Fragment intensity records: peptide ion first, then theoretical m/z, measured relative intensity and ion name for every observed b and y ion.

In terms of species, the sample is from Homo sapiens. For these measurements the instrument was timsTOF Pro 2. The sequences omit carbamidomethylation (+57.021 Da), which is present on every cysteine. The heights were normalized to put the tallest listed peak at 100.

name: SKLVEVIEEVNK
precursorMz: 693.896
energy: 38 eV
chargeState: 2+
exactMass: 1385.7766
peaks:
  261.156: 88  # y2
  329.218: 40  # b3
  428.287: 100  # b4
  557.329: 100  # b5
  618.309: 11  # y5
  656.398: 69  # b6
  731.393: 83  # y6
  769.482: 61  # b7
  830.462: 77  # y7
  898.524: 49  # b8
  959.504: 86  # y8
  1058.573: 68  # y9

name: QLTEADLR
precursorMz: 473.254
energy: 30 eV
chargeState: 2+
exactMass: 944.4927
peaks:
  288.203: 72  # y2
  403.230: 48  # y3
  474.267: 100  # y4
  603.310: 87  # y5
  704.357: 99  # y6
  817.441: 29  # y7

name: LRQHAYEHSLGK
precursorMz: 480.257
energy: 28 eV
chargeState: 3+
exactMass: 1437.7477
peaks:
  268.159: 19  # b4²⁺
  271.158: 58  # y5²⁺
  398.251: 29  # b3
  404.250: 82  # y4
  449.730: 69  # b7²⁺
  452.730: 33  # y8²⁺
  518.260: 47  # b8²⁺
  535.310: 100  # b4
  541.309: 46  # y5
  561.776: 78  # b9²⁺
  606.347: 38  # b5
  618.318: 81  # b10²⁺
  646.828: 66  # b11²⁺
  670.352: 51  # y6
  769.410: 12  # b6
  833.415: 42  # y7
  898.453: 35  # b7
  904.452: 83  # y8

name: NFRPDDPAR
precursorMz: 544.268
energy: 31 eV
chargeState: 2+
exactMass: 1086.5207
peaks:
  343.209: 100  # y3
  418.220: 21  # b3
  458.236: 31  # y4
  573.263: 21  # y5
  630.299: 41  # b5
  670.315: 41  # y6
  745.326: 42  # b6
  913.416: 49  # b8

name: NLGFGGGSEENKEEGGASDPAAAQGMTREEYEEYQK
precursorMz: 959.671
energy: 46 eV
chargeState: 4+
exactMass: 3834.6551
peaks:
  275.171: 37  # y2
  285.156: 43  # b3
  432.224: 34  # b4
  438.235: 47  # y3
  546.267: 37  # b6
  696.320: 31  # y5
  817.358: 49  # b17²⁺
  860.874: 41  # b18²⁺
  881.391: 56  # y14²⁺
  916.910: 49  # y15²⁺
  918.388: 60  # b19²⁺
  952.428: 45  # y16²⁺
  1000.955: 52  # y17²⁺
  1002.432: 100  # b21²⁺
  1058.468: 36  # y18²⁺
  1117.468: 48  # y8
  1137.503: 67  # y20²⁺
  1166.010: 43  # b25²⁺
  1190.544: 32  # b12
  1194.524: 34  # y22²⁺
  1259.045: 48  # y23²⁺
  1273.570: 28  # y9
  1282.054: 6  # b27²⁺
  1323.567: 81  # y24²⁺
  1509.157: 51  # y27²⁺
  1633.709: 15  # b17

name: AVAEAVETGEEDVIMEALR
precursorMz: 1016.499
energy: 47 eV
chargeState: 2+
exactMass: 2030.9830
peaks:
  288.203: 26  # y2
  371.193: 40  # b4
  442.230: 100  # b5
  488.283: 40  # y4
  541.298: 67  # b6
  619.323: 51  # y5
  670.341: 45  # b7
  732.407: 58  # y6
  771.388: 84  # b8
  828.410: 29  # b9
  831.476: 25  # y7
  946.503: 20  # y8
  957.452: 12  # b10
  1075.545: 18  # y9
  1086.495: 25  # b11
  1204.588: 30  # y10
  1261.609: 59  # y11
  1300.590: 20  # b13
  1362.657: 40  # y12
  1413.674: 26  # b14
  1491.700: 50  # y13
  1544.715: 20  # b15
  1590.768: 10  # y14
  1661.805: 25  # y15

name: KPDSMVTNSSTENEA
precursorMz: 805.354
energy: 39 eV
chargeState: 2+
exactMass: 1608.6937
peaks:
  341.182: 56  # b3
  462.183: 6  # y4
  559.254: 73  # b5
  563.231: 36  # y5
  650.263: 54  # y6
  658.323: 100  # b6
  737.295: 38  # y7
  759.371: 40  # b7
  873.413: 24  # b8
  952.385: 38  # y9
  960.445: 35  # b9
  1047.478: 39  # b10
  1051.454: 35  # y10
  1148.525: 22  # b11
  1277.568: 45  # b12
  1391.611: 27  # b13

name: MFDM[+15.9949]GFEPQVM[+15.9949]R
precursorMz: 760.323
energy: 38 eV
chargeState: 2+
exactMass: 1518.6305
peaks:
  279.116: 53  # b2
  394.143: 9  # b3
  421.223: 73  # y3
  541.179: 55  # b4
  549.281: 59  # y4
  598.200: 74  # b5
  646.334: 80  # y5
  745.268: 80  # b6
  775.377: 52  # y6
  874.311: 11  # b7
  922.445: 95  # y7
  971.364: 85  # b8
  979.467: 72  # y8
  1126.502: 100  # y9
  1198.491: 43  # b10
  1241.529: 77  # y10
  1388.597: 63  # y11

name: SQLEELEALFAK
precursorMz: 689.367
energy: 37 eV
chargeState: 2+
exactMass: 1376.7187
peaks:
  216.098: 58  # b2
  329.182: 100  # b3
  365.218: 34  # y3
  458.225: 34  # b4
  478.302: 44  # y4
  549.340: 30  # y5
  678.382: 27  # y6
  791.466: 44  # y7
  920.509: 44  # y8
  1049.551: 57  # y9
  1162.635: 26  # y10

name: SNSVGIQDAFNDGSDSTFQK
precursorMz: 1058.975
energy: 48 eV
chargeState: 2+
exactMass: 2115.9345
peaks:
  275.171: 100  # y2
  289.114: 76  # b3
  388.183: 65  # b4
  422.240: 64  # y3
  445.204: 92  # b5
  523.287: 19  # y4
  558.288: 74  # b6
  610.320: 70  # y5
  686.347: 36  # b7
  725.346: 40  # y6
  801.374: 44  # b8
  812.378: 24  # y7
  869.400: 42  # y8
  872.411: 39  # b9
  984.427: 92  # y9
  1019.479: 31  # b10
  1098.470: 61  # y10
  1133.522: 42  # b11
  1245.538: 18  # y11
  1248.549: 33  # b12
  1305.571: 54  # b13
  1316.575: 20  # y12
  1431.602: 66  # y13
  1559.661: 24  # y14
  1695.709: 44  # b17